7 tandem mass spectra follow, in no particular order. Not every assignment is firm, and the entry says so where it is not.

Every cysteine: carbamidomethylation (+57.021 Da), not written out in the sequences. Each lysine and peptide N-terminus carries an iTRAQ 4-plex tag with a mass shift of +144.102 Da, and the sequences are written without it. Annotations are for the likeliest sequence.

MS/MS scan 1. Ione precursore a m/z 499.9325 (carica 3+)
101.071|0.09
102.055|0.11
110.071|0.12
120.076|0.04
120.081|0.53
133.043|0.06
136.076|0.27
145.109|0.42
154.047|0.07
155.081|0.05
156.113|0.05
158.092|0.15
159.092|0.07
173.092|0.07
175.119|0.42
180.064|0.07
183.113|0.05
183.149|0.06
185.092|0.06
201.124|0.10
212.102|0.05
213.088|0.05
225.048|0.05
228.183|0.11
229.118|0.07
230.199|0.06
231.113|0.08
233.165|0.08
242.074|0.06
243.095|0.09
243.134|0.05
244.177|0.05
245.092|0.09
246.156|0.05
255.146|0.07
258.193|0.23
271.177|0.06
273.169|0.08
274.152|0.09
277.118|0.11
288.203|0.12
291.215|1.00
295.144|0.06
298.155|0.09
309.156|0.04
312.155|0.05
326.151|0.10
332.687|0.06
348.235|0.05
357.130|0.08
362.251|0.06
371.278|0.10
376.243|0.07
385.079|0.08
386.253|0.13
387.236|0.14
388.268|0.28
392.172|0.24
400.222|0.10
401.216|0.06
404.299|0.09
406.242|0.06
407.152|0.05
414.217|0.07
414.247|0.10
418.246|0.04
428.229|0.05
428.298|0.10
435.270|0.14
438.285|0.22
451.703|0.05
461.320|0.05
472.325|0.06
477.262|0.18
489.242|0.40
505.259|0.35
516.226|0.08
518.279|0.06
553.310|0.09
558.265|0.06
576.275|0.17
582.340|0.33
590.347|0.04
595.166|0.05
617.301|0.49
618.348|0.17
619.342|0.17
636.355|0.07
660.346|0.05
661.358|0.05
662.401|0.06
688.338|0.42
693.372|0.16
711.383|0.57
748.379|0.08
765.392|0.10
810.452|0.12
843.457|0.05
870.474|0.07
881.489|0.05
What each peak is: 175.119 is y1 +R | 288.203 is y2 +I | 435.270 is y3 +F | 582.340 is y4 +F | 711.383 is y5 +E | 810.452 is y6 +V | 881.489 is y7 +A | 273.169 is b1 +Q | 489.242 is b3 +TD | 617.301 is b4 +Q | 688.338 is b5 +A | 158.092 is y1-NH3 | 271.177 is y2-NH3 | 418.246 is y3-NH3 | 693.372 is y5-H2O | 660.346 is a5 | 101.071 is immonium Q | 102.055 is immonium E | 120.081 is immonium F | 145.109 is whole tag
Possible sequences:
1. QTDQAVEFFIR: firm, 99%
Bonds covered: 9 of 10
Source protein: Stromal membrane-associated protein 1 (Smap1, Q91VZ6)
Precursor neutral mass: 1496.776 Da

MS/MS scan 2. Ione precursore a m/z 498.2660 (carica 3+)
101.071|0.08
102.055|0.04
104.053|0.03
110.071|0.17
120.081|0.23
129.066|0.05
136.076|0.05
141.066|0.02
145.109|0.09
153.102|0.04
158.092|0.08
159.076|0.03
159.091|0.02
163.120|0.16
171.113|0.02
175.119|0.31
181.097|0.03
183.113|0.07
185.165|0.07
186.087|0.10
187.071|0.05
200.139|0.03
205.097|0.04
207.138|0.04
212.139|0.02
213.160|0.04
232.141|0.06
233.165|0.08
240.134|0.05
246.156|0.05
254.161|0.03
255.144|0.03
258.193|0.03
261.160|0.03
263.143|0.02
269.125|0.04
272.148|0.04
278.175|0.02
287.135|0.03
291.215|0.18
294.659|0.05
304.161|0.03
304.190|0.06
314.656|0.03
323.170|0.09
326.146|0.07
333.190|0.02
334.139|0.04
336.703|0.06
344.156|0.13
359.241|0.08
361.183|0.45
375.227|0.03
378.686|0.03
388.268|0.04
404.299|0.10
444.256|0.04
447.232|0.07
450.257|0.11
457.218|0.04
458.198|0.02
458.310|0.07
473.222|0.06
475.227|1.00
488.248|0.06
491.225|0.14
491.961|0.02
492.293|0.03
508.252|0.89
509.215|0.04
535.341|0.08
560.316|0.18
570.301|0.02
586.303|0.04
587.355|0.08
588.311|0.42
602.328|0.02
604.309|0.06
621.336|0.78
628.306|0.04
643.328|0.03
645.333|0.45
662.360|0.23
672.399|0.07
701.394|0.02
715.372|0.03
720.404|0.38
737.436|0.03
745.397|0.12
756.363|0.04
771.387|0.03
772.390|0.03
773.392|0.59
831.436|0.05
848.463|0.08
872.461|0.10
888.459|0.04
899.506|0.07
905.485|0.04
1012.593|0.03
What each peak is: 175.119 is y1 +R | 304.161 is y2 +E | 181.097 is y3++ +G | 508.252 is y4 +F | 621.336 is y5 +L | 720.404 is y6 +V | 848.463 is y7 +Q | 905.485 is y8 +G | 232.141 is b1 +S | 361.183 is b2 +E | 475.227 is b3 +N | 588.311 is b4 +L | 645.333 is b5 +G | 773.392 is b6 +Q | 872.461 is b7 +V | 158.092 is y1-NH3 | 287.135 is y2-NH3 | 344.156 is y3-NH3 | 491.225 is y4-NH3 | 604.309 is y5-NH3 | 831.436 is y7-NH3 | 888.459 is y8-NH3 | 457.218 is b3-H2O | 458.198 is b3-NH3 | 570.301 is b4-H2O | 628.306 is b5-NH3 | 756.363 is b6-NH3 | 333.190 is a2 | 447.232 is a3 | 560.316 is a4 | 745.397 is a6 | 159.076 is internal-GE-CO | 171.113 is internal-LG | 185.165 is internal-VL-CO | 186.087 is internal-GQ | 187.071 is internal-GE | 205.097 is internal-FG | 213.160 is internal-VL | 233.165 is internal-LF-CO | 261.160 is internal-LF | 334.139 is internal-FGE | 101.071 is immonium Q | 102.055 is immonium E | 120.081 is immonium F | 145.109 is whole tag
Possible sequences:
1. SENLGQVLFGER: firm, 99%
Bonds covered: 11 of 11
Source protein: Transmembrane 9 superfamily member 2 (Tm9sf2, P58021)
Precursor neutral mass: 1491.776 Da

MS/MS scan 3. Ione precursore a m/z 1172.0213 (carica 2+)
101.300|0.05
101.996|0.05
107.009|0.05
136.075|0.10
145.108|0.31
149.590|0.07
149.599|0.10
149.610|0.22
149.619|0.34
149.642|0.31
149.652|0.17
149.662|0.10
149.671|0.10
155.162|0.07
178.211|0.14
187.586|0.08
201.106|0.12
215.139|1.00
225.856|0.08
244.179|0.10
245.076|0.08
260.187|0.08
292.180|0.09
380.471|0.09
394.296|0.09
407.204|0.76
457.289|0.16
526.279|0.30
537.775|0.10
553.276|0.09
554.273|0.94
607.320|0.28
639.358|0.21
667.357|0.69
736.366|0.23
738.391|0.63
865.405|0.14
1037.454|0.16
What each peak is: 215.139 is y2 +PV | 244.179 is b1 +V | 607.320 is b4 +TFD | 736.366 is b5 +E | 865.405 is b6 +E | 1037.454 is b8 +N[+0.9840]G | 136.075 is immonium Y | 145.108 is whole tag
Possible sequences:
1. VTFDEEN[+0.9840]GLDEYDEVPMPV: fair, 75%
Precursor neutral mass: 2342.028 Da

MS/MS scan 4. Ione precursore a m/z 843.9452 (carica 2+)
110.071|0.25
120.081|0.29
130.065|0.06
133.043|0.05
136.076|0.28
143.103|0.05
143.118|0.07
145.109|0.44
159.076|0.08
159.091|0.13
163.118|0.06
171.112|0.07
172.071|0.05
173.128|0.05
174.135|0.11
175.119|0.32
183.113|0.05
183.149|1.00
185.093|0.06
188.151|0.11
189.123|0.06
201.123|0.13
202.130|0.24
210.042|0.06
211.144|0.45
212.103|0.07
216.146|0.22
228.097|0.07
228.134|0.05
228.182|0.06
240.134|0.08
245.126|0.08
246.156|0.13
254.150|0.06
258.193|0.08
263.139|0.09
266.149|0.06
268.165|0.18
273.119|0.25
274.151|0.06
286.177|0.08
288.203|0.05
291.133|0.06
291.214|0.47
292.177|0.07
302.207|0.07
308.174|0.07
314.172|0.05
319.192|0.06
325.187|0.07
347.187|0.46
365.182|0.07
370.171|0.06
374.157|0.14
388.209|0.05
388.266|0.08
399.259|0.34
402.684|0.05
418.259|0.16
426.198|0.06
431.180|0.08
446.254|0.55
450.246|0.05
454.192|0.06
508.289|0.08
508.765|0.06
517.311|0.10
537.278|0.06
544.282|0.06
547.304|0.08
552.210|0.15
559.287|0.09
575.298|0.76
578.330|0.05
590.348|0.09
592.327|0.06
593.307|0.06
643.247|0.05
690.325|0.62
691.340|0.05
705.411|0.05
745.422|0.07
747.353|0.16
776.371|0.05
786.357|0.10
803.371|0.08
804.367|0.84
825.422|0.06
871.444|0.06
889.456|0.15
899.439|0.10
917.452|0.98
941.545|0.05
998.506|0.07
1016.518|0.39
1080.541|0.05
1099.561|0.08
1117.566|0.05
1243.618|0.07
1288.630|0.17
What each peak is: 189.123 is y2 +GI | 302.207 is y3 +L | 399.259 is y4 +P | 216.146 is b1 +A | 347.187 is b2 +M | 446.254 is b3 +V | 575.298 is b4 +E | 690.325 is b5 +N[+0.9840] | 804.367 is b7 +GG | 917.452 is b8 +L | 1016.518 is b9 +V | 1117.566 is b10 +T | 1288.630 is b12 +GN | 171.112 is y2-H2O | 786.357 is b7-H2O | 899.439 is b8-H2O | 998.506 is b9-H2O | 1099.561 is b10-H2O | 188.151 is a1 | 319.192 is a2 | 418.259 is a3 | 547.304 is a4 | 776.371 is a7 | 889.456 is a8 | 159.076 is internal-TG | 172.071 is internal-GN | 173.128 is internal-VT-CO | 183.113 is internal-VT-H2O | 183.149 is internal-PL-CO | 201.123 is internal-VT | 211.144 is internal-PL | 212.103 is internal-NP | 228.134 is internal-GGL | 268.165 is internal-PLG | 273.119 is internal-TGN | 325.187 is internal-NPL | 370.171 is internal-TGNP | 145.109 is whole tag
Possible sequences:
1. AMVEN[+0.9840]GGLVTGNPLGI: firm, 99%
Bonds covered: 12 of 15
Source protein: Very long-chain specific acyl-CoA dehydrogenase, mitochondrial (Acadvl, P50544)
Precursor neutral mass: 1685.876 Da

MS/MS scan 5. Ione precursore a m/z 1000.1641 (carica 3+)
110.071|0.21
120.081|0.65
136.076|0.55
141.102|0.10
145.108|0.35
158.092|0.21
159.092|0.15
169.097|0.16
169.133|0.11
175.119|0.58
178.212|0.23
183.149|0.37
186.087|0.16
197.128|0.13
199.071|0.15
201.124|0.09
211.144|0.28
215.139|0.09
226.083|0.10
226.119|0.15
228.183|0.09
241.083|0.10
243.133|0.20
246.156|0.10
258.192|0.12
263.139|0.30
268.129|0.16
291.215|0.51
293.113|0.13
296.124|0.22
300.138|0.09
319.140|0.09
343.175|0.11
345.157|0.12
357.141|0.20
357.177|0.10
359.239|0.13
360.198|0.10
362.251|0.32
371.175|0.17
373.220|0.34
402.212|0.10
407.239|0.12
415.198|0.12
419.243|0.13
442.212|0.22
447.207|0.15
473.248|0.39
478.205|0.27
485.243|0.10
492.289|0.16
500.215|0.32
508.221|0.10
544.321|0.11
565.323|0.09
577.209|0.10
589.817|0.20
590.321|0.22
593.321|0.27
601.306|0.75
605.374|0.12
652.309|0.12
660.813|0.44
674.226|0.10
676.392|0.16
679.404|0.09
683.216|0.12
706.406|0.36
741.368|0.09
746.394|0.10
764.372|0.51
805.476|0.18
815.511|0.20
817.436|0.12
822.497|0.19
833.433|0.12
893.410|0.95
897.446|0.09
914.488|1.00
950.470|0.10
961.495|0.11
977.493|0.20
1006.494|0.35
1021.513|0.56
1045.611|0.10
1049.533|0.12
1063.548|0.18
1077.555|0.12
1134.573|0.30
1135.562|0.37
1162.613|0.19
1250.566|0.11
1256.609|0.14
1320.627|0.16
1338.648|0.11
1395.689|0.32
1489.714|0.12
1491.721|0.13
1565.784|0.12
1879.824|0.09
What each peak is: 175.119 is y1 +R | 246.156 is y2 +A | 360.198 is y3 +N | 544.321 is y5 +AI | 746.394 is y7 +MA | 817.436 is y8 +A | 914.488 is y9 +P | 1077.555 is y10 +Y | 1134.573 is y11 +G | 1338.648 is y13 +GF | 1395.689 is y14 +G | 1565.784 is y16 +GI | 402.212 is b3 +EAG | 473.248 is b4 +A | 601.306 is b5 +Q | 764.372 is b6 +Y | 893.410 is b7 +E | 1006.494 is b8 +L | 1320.627 is b11 +ENA | 158.092 is y1-NH3 | 343.175 is y3-NH3 | 897.446 is y9-NH3 | 1491.721 is y15-NH3 | 300.138 is internal-PAM | 319.140 is internal-GGFG | 345.157 is internal-AMAA | 357.177 is internal-LEN | 371.175 is internal-PAMA | 442.212 is internal-PAMAA | 120.081 is immonium F | 136.076 is immonium Y | 145.108 is whole tag
Possible sequences:
1. EAGAQYELENALGIGGFGYPAMAAINAR: firm, 99%
Bonds covered: 19 of 27
Source protein: Protein disulfide-isomerase A6 (Pdia6, Q922R8)
Precursor neutral mass: 2997.470 Da

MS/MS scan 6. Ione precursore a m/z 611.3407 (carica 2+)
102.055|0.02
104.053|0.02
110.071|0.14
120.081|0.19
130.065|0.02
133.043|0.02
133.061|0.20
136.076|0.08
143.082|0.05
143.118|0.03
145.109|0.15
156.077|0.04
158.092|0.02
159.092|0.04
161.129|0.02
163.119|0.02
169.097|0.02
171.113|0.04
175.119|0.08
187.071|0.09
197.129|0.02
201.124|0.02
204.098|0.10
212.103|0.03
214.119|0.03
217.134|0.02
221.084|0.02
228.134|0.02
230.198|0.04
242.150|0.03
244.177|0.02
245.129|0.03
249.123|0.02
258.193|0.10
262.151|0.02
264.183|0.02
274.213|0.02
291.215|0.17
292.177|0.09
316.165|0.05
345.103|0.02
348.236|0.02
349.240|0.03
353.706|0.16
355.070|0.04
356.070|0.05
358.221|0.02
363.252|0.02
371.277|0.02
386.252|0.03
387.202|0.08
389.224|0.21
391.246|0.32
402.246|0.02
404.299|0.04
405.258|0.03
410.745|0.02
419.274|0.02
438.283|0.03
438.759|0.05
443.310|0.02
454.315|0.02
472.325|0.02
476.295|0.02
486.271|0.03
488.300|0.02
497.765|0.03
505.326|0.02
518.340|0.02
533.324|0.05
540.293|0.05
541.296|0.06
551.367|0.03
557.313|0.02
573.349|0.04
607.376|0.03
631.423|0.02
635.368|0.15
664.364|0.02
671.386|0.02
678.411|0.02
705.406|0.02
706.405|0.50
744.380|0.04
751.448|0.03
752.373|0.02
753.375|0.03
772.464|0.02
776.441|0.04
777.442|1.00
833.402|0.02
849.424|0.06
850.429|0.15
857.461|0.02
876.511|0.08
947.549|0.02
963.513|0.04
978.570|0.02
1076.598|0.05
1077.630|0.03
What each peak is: 133.061 is y1 +N | 204.098 is y2 +A | 292.177 is b1 +F | 391.246 is b2 +V | 488.300 is b3 +P | 635.368 is b4 +F | 706.405 is b5 +A | 777.442 is b6 +A | 876.511 is b7 +V | 947.549 is b8 +A | 187.071 is y2-NH3 | 264.183 is a1 | 363.252 is a2 | 607.376 is a4 | 678.411 is a5 | 143.082 is internal-AA | 143.118 is internal-AV-CO | 171.113 is internal-AV | 197.129 is internal-VP | 214.119 is internal-AAA | 217.134 is internal-PF-CO | 242.150 is internal-AAV | 245.129 is internal-PF | 316.165 is internal-PFA | 387.202 is internal-PFAA | 486.271 is internal-PFAAV | 557.313 is internal-PFAAVA | 120.081 is immonium F | 145.109 is whole tag
Possible sequences:
1. FVPFAAVAAAN: firm, 99%
Bonds covered: 10 of 10
Precursor neutral mass: 1220.667 Da

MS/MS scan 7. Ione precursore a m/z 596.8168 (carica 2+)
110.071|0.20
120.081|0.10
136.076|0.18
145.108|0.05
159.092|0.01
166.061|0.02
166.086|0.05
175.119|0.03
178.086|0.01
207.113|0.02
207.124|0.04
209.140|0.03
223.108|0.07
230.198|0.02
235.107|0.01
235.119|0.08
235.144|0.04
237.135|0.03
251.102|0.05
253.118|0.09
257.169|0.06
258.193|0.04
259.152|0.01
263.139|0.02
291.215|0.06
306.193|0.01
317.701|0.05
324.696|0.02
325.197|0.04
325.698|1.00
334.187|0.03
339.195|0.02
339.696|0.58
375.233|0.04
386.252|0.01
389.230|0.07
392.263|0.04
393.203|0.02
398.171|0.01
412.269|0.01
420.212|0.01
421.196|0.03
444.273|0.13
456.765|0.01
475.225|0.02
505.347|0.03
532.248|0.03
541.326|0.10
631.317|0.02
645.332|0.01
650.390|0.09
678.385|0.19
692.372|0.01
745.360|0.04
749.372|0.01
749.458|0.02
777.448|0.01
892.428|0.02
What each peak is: 166.086 is y1 +F | 253.118 is y2 +S | 258.193 is b1 +I | 444.273 is b2 +W | 541.326 is b3 +P | 678.385 is b4 +H | 339.696 is b4++ | 777.448 is b5 +V | 389.230 is b5++ | 235.107 is y2-H2O | 398.171 is y3-H2O | 230.198 is a1 | 650.390 is a4 | 749.458 is a5 | 207.124 is internal-PH-CO | 209.140 is internal-HV-CO | 223.108 is internal-YS-CO | 235.119 is internal-PH | 235.144 is internal-VY-CO | 237.135 is internal-HV | 251.102 is internal-YS | 263.139 is internal-VY | 334.187 is internal-PHV | 421.196 is internal-WPH | 110.071 is immonium H | 120.081 is immonium F | 136.076 is immonium Y | 159.092 is immonium W | 145.108 is whole tag
Possible sequences:
1. IWPHVYSF: firm, 99%
Bonds covered: 7 of 7
Source protein: GTP:AMP phosphotransferase AK3, mitochondrial (Ak3, Q9WTP7)
Precursor neutral mass: 1191.619 Da

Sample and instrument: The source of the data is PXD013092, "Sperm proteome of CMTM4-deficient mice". Sample source (organism): Mus musculus. Sample details: material: sperm; itraq mix: Cmtm4 knockout and wild type. The digesting enzyme was trypsin. Measured on Q Exactive.